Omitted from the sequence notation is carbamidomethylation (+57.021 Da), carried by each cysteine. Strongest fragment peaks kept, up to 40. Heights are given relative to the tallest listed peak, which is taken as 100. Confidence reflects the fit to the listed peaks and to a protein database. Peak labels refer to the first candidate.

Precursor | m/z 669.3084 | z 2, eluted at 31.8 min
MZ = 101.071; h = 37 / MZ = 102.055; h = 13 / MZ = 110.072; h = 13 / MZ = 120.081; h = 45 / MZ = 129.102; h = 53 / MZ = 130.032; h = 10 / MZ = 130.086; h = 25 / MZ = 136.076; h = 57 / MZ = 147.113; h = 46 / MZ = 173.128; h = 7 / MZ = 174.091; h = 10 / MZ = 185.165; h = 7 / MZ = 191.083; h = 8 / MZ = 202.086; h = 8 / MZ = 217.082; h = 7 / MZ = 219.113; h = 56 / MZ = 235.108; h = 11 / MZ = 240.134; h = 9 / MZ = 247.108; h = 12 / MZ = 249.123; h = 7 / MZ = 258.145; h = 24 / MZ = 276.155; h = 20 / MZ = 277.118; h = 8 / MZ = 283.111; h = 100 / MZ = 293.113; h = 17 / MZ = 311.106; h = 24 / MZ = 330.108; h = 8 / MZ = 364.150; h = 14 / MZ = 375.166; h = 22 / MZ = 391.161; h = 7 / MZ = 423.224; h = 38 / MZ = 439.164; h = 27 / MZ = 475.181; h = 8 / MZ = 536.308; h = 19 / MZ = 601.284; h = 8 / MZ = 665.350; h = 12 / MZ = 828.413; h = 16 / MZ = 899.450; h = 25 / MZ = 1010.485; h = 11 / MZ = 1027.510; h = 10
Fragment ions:
101.071 immonium Q
102.055 immonium E
120.081 immonium F
129.102 y1-H2O
130.086 y1-NH3
136.076 immonium Y
147.113 y1
235.108 int(AY)
247.108 b2-CH4SO
249.123 int(FE-CO)
258.145 y2-H2O
276.155 y2
277.118 int(FE)
283.111 a2
293.113 int(YE)
311.106 b2
364.150 int(AYE)
375.166 b3-CH4SO
423.224 y3
439.164 b3
536.308 y4
665.350 y5
828.413 y6
899.450 y7
1010.485 y8-NH3
1027.510 y8
Ranked matches:
- M[Oxidation]YQAYEIFEK (firm)
Modified residues: oxidation on M1 | Molecular formula: C62H88N12O19S | Mass error: +1.0 ppm | Bonds covered: 8 of 9 | Neutral mass: 1336.602 Da | Order not shown by the fragments: M1-Y2

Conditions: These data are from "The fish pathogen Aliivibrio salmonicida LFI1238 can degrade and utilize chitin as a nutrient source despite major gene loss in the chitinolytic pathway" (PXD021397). The sample analysed here came from Aliivibrio salmonicida LFI1238. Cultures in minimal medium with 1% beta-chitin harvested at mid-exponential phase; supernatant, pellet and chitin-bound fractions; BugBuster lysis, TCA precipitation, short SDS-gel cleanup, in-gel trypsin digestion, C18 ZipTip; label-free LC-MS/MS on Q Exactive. Sample conditions: strain: LFI1238; medium: minimal medium with 1% beta-chitin as sole carbon source; time: mid-exponential phase. Digestion of the proteins employed trypsin. Instrument and fragmentation method: Q Exactive, HCD.